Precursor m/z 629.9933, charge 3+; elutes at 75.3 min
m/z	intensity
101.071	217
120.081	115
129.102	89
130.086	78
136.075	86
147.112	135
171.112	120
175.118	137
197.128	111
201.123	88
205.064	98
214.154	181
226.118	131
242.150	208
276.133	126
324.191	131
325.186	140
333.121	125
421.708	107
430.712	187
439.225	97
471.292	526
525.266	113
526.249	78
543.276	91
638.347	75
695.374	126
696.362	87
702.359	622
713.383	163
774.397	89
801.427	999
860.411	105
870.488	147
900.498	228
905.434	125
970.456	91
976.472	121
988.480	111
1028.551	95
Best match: QLVSDIGM[Oxidation]QVVAC[Carbamidomethyl]PQVK
Conf.: 99%
Modified residues: oxidation on M8 and carbamidomethylation on C13
Calculated mass: 1886.9594 Da
Explained intensity: 76%
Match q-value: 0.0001
From protein: Elongation factor Ts, mitochondrial (EFTS, A0A176WAV9)
Measured neutral mass: 1886.958 Da
Annotated peaks:
- 101.071: a1+
- 129.102: y1-H2O+
- 130.086: y1-NH3+
- 147.112: y1+
- 171.112: int. IG
- 205.064: int. GM[Oxidation]
- 214.154: a2+
- 226.118: int. PQ
- 242.150: b2+
- 324.191: b3-NH3+
- 325.186: int. PQV
- 333.121: int. GM[Oxidation]Q
- 471.292: y4+
- 525.266: b5-H2O+
- 526.249: b5-NH3+
- 543.276: b5+
- 638.347: b6-H2O+
- 695.374: b7-H2O+
- 702.359: y6+
- 713.383: b7+
- 801.427: y7+
- 860.411: b8+
- 900.498: y8+
- 970.456: b9-H2O+
- 988.480: b9+
- 1028.551: y9+

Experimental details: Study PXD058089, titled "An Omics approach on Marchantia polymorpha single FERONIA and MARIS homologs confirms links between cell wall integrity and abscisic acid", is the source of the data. The sample is from Marchantia polymorpha. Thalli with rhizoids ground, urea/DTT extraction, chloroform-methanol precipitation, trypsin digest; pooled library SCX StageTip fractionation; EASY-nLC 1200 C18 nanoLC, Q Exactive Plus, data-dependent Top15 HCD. Experimental condition: run type: fraction series; material: thallus with rhizoids; pooled conditions: Tak-1, Tak-2, Mpfer-1, Mpmri-1; extract: strong cation exchange fractionation; fraction: SCX fraction 5. The peptides come from proteins digested with trypsin. Spectra were acquired by HCD fragmentation; the instrument was Q Exactive Plus.